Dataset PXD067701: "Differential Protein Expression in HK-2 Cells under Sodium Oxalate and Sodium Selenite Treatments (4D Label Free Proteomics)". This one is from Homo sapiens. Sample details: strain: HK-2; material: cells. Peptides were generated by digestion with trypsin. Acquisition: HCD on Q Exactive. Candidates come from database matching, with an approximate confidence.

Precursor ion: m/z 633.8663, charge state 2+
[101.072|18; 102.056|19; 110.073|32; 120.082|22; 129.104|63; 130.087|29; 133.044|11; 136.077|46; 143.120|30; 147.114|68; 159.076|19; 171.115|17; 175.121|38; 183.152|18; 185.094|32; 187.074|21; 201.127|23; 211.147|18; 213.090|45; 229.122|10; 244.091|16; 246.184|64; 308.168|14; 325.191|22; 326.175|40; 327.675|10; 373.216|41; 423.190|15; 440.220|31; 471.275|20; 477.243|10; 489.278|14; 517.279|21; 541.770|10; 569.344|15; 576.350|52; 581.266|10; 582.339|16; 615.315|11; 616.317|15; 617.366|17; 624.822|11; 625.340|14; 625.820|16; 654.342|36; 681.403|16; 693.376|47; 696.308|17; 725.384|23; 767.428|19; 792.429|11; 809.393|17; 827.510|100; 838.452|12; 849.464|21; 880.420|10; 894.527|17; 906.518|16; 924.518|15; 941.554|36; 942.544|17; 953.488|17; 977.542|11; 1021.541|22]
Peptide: DPLNPIKQDVK (prob. 0.99)
Modifications: none; Formula: C56H95N15O18; Monoisotopic mass: 1265.6980 Da; Precursor mass error: +15.9 ppm; Backbone bonds with an ion: 9 of 10; Protein's organism: Homo sapiens; Observed mass: 1265.718 Da
Ions assigned:
101.072: Imm-Q
129.104: y1-H2O
130.087: y1-NH3
147.114: y1
185.094: a2
213.090: b2
246.184: y2
325.191: internal-PLN
326.175: b3
423.190: b4-NH3
440.220: b4
489.278: y4
576.350: y10 2+
617.366: y5
681.403: internal-PIKQDV
827.510: y7
906.518: b8
924.518: y8-NH3
941.554: y8
1021.541: b9
Another precursor seems to contribute: DAEDALHNLDR (2+), giving y1 175.121, b2 187.074, y4 517.279, y5 654.342, y6 767.428, y8 953.488